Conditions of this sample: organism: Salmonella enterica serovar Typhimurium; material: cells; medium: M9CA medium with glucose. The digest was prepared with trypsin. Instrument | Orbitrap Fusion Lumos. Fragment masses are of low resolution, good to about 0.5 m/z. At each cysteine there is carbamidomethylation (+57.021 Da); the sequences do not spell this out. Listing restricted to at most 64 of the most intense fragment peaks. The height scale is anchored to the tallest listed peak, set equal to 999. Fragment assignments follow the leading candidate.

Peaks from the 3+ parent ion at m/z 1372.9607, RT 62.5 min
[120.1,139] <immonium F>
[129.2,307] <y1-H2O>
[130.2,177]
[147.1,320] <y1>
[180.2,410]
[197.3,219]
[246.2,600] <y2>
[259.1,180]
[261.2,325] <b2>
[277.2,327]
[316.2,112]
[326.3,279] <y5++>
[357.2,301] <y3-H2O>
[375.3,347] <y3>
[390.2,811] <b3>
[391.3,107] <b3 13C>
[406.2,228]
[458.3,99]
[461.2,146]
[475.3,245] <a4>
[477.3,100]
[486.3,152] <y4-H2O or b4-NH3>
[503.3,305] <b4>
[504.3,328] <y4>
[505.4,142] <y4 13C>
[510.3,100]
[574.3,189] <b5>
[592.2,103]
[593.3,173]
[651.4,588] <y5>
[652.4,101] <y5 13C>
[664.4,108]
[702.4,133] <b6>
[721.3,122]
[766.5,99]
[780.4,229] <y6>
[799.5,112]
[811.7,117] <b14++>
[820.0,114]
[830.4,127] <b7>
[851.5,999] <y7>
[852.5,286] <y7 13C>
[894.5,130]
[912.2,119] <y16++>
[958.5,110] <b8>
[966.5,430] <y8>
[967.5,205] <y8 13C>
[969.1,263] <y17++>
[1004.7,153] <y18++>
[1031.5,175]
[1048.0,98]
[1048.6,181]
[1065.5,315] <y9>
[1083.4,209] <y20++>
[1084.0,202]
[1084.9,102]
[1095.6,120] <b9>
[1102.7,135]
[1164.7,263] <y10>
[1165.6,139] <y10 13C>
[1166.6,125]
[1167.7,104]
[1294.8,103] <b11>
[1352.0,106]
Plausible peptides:
1. LM[Oxidation]EIAQQQHAQQQAGSADASANNAKDDDVVDAEFEEVK: 0.99
Modifications: oxidation on M2; Elemental formula: C169H266N50O68S; Theoretical neutral mass: 4115.8614 Da; Matched intensity: 70%; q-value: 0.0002